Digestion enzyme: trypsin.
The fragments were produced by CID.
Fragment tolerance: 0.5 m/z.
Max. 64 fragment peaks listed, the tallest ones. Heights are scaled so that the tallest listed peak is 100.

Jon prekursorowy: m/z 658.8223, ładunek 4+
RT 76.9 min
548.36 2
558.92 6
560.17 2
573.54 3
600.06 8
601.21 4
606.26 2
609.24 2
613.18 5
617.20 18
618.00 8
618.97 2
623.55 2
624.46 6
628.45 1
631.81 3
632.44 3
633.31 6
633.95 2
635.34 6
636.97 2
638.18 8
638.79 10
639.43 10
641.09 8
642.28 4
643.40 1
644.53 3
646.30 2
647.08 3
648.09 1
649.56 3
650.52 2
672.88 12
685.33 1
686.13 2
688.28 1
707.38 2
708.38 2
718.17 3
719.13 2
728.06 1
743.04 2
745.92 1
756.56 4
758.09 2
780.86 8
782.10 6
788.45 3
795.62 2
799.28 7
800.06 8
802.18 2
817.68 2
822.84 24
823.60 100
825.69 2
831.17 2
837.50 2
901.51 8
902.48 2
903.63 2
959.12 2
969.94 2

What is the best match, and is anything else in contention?
ERARGEELDEDLFLQLTGGHEAF
Confidence: 99%

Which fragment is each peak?
617.20 y6; 639.43 b16+++; 672.88 b17+++; 780.86 b13++

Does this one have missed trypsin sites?
2: after R2 and R4.

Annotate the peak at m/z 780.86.
m/z 780.86 corresponds to b13++, i.e. the first 13 residues (ERARGEELDEDLF), charge 2+.

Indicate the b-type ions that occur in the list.
b13, b16 and b17.

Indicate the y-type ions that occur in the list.
y6.